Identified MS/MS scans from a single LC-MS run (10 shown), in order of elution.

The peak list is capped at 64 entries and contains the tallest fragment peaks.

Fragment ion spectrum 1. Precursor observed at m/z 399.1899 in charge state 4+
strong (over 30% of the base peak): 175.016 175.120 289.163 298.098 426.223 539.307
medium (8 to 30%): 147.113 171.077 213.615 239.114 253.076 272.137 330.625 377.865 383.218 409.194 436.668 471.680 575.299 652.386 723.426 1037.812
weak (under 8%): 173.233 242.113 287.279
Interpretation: C(cam)HTTHSM(ox)ALIHNR, 0.99
Chemical formula: C64H104N24O20S2
Monoisotopic mass: 1592.7300 Da
Assignments: 175.120 y1; 289.163 y2; 426.223 y3; 213.615 y3²⁺; 539.307 y4; 652.386 y5; 723.426 y6; 298.098 b2; 471.680 b8²⁺; 272.137 y2-NH3; 409.194 y3-NH3; 239.114 int(HT)

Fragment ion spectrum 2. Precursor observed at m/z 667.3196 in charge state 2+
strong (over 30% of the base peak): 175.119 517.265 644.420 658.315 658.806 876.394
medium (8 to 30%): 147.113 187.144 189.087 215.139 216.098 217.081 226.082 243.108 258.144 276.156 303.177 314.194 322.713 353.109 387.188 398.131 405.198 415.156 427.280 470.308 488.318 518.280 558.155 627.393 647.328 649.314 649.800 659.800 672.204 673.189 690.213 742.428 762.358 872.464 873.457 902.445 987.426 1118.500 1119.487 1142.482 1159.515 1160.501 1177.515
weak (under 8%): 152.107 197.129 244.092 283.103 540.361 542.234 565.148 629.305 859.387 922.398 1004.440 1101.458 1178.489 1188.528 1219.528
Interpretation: QGDNC(cam)DSIIRR, 0.90
Chemical formula: C51H88N20O20S
Monoisotopic mass: 1332.6204 Da
Assignments: 175.119 y1; 644.420 y5; 322.713 y5²⁺; 517.265 y8²⁺; 415.156 b4; 690.213 b6; 1159.515 b10; 314.194 y2-NH3; 427.280 y3-NH3; 540.361 y4-NH3; 627.393 y5-NH3; 902.445 y7-NH3; 283.103 b3-H2O; 398.131 b4-NH3; 558.155 b5-NH3; 672.204 b6-H2O; 673.189 b6-NH3; 1142.482 b10-NH3; 658.315 p-H2O²⁺; 658.806 p-NH3²⁺; 470.308 int(SIIR)

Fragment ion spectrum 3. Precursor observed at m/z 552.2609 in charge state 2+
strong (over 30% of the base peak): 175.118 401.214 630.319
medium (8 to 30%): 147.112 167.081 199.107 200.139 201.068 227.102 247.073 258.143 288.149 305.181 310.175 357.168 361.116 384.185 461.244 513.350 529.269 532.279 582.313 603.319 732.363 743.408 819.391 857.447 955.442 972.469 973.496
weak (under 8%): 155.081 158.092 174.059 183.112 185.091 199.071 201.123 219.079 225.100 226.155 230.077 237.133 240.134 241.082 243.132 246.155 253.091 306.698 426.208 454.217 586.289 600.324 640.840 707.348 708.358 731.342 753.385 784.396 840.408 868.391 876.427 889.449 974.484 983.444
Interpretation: MDNITQPER, 0.99
Chemical formula: C44H74N14O17S
Monoisotopic mass: 1102.5077 Da
Assignments: 175.118 y1; 401.214 y3; 529.269 y4; 630.319 y5; 743.408 y6; 857.447 y7; 972.469 y8; 247.073 b2; 361.116 b3; 158.092 y1-NH3; 384.185 y3-NH3; 840.408 y7-NH3; 955.442 y8-NH3; 219.079 a2; 199.107 int(PE-CO); 227.102 int(PE); 230.077 int(DN)

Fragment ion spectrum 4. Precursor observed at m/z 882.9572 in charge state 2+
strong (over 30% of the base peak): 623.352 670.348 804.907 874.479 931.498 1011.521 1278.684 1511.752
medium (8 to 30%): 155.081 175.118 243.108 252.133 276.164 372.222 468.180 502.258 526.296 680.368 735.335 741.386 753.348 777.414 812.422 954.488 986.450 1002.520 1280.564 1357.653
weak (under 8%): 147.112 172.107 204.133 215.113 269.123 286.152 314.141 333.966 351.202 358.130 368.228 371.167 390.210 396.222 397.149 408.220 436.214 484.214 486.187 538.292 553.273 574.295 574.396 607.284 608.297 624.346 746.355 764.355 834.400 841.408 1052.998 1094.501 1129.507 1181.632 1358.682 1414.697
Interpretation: VGPPGPSGNAGPPGPPGPAGK, 0.99
Chemical formula: C78H121N23O24
Monoisotopic mass: 1763.8955 Da
Assignments: 147.112 y1; 204.133 y2; 372.222 y4; 526.296 y6; 623.352 y7; 680.368 y8; 777.414 y9; 874.479 y10; 931.498 y11; 1002.520 y12; 1414.697 y17; 1511.752 y18; 804.907 y19²⁺; 351.202 b4; 408.220 b5; 834.400 b10; 670.348 y16-H2O²⁺; 390.210 b5-H2O; 574.295 b7-H2O; 155.081 int(GP); 243.108 int(GNA); 252.133 int(GPP); 436.214 int(PPGPS); 484.214 int(PSGNAG)

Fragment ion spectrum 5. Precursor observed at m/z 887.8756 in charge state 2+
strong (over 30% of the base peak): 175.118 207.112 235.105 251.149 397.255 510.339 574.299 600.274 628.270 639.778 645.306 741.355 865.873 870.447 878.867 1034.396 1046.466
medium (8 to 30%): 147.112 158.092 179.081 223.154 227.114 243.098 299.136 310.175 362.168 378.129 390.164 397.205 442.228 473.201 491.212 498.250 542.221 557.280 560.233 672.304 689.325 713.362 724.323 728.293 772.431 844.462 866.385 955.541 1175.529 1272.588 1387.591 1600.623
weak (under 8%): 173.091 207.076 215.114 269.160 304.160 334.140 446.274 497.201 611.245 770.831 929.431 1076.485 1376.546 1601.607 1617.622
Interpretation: SFFDNISC(cam)DDNRER, 0.99
Chemical formula: C72H107N23O28S
Monoisotopic mass: 1773.7377 Da
Assignments: 175.118 y1; 304.160 y2; 574.299 y4; 689.325 y5; 639.778 y10²⁺; 770.831 y12²⁺; 235.105 b2; 497.201 b4; 611.245 b5; 724.323 b6; 1600.623 b13; 158.092 y1-NH3; 557.280 y4-NH3; 672.304 y5-NH3; 1034.396 y8-NH3; 1376.546 y11-NH3; 207.112 a2; 878.867 p-H2O²⁺

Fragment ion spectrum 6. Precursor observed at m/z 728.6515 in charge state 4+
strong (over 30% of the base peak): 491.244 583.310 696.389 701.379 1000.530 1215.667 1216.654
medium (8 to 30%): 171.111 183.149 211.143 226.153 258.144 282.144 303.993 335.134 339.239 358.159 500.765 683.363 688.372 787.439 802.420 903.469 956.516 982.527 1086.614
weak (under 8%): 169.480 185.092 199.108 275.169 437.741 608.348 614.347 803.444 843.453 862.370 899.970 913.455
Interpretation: KPLPDHVSIVEPKDEILPTTPISEQK picked at isotope +1, 0.90
Chemical formula: C131H216N32O42
Monoisotopic mass: 2909.5750 Da
Assignments: 275.169 y2; 491.244 y4; 701.379 y6; 802.420 y7; 903.469 y8; 1000.530 y9; 500.765 y9²⁺; 226.153 b2; 339.239 b3; 688.372 b6; 787.439 b7; 437.741 b8²⁺; 1086.614 b10; 1215.667 b11; 258.144 y2-NH3; 683.363 y6-H2O; 982.527 y9-H2O; 171.111 int(PT-CO); 183.149 int(PL-CO); 199.108 int(PT); 211.143 int(PL); 358.159 int(DEI); 696.389 int(PKDEIL)

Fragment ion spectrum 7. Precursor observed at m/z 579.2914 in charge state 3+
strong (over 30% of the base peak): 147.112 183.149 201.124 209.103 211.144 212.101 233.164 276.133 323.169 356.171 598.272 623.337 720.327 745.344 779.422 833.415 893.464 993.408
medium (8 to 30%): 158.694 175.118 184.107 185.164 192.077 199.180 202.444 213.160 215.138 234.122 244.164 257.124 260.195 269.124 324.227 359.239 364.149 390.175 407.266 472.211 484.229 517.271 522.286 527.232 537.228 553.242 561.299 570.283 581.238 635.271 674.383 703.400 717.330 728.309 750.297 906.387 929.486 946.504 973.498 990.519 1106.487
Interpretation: LFQQILSGVDYC(cam)HR, 0.90
Chemical formula: C77H118N22O22S
Monoisotopic mass: 1734.8512 Da
Assignments: 175.118 y1; 472.211 y3; 635.271 y4; 750.297 y5; 906.387 y7; 993.408 y8; 1106.487 y9; 517.271 b4; 233.164 a2
Likely interfering peptide: AHFQNFPNGVTDFIK [z=3] - 147.112 y1; 209.103 b2; 260.195 y2; 356.171 b3; 407.266 y3; 484.229 b4; 598.272 b5; 623.337 y5; 745.344 b6; 779.422 y7; 893.464 y8; 990.519 y9

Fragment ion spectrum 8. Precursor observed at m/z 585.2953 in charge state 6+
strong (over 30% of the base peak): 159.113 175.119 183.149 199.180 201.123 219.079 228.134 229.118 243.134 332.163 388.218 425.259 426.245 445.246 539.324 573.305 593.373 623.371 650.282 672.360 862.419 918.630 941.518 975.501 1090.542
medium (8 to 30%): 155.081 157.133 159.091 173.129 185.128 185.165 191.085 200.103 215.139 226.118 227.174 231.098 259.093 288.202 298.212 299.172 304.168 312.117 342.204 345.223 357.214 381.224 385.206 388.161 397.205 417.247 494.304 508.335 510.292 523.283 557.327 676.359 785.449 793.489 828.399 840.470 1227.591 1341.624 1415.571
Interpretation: M(ox)ALIQMGSVEEAVQALIDLHNHDLGENHHLR, 0.90
Chemical formula: C149H240N46O48S2
Monoisotopic mass: 3505.7195 Da
Assignments: 175.119 y1; 288.202 y2; 425.259 y3; 676.359 y5; 862.419 y7; 975.501 y8; 1090.542 y9; 1227.591 y10; 1341.624 y11; 219.079 b2; 332.163 b3; 445.246 b4; 573.305 b5; 155.081 b2-CH4SO; 191.085 a2; 304.168 a3; 417.247 a4; 298.212 int(ALI); 299.172 int(AVQ); 342.204 int(LID)

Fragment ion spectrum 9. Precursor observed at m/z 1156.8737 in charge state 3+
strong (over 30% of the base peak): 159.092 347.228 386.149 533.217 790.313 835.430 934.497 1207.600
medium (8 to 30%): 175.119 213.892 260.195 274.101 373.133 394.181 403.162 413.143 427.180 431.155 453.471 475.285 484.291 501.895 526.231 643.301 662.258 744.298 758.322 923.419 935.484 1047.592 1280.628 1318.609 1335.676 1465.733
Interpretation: EDWIVDNEGLTSLPC(cam)QFEQC(cam)IVC(cam)SLQSLK, 0.90
Chemical formula: C149H234N38O51S3
Monoisotopic mass: 3467.6047 Da
Assignments: 260.195 y2; 347.228 y3; 475.285 y4; 835.430 y7; 934.497 y8; 1047.592 y9; 1207.600 y10; 1335.676 y11; 431.155 b3; 643.301 b5; 758.322 b6; 413.143 b3-H2O; 526.231 b4-H2O; 403.162 a3; 386.149 int(PC(cam)Q); 533.217 int(PC(cam)QF); 662.258 int(PC(cam)QFE); 790.313 int(PC(cam)QFEQ); 159.092 imm W

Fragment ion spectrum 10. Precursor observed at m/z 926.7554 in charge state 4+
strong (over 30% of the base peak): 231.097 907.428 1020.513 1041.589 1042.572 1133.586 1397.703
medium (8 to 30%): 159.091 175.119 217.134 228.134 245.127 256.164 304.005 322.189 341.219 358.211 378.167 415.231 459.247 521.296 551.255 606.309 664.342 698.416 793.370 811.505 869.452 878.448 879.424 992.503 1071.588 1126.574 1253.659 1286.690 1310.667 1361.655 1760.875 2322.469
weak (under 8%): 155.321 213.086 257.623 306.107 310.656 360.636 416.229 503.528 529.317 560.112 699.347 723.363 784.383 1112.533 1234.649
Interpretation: AHLNDLENIIPFLGIGLLYSLSGPDPSTAILHFR, 0.90
Chemical formula: C172H267N43O48
Monoisotopic mass: 3702.9774 Da
Assignments: 175.119 y1; 459.247 y3; 1041.589 y9; 521.296 y9²⁺; 1253.659 y11; 1310.667 y12; 1397.703 y13; 1760.875 y16; 322.189 b3; 551.255 b5; 664.342 b6; 793.370 b7; 907.428 b8; 1020.513 b9; 1133.586 b10; 213.086 int(PD); 217.134 int(PF-CO); 228.134 int(LN); 245.127 int(PF); 341.219 int(NII); 358.211 int(IPF); 415.231 int(PFLG)

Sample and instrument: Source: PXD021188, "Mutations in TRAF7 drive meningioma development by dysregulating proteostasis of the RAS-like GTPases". The sample was sourced from Homo sapiens. The sample: material: primary meningeal cells; extract: tryptic digest, total proteome. Proteins were subjected to digestion with trypsin. The data come from Q Exactive HF.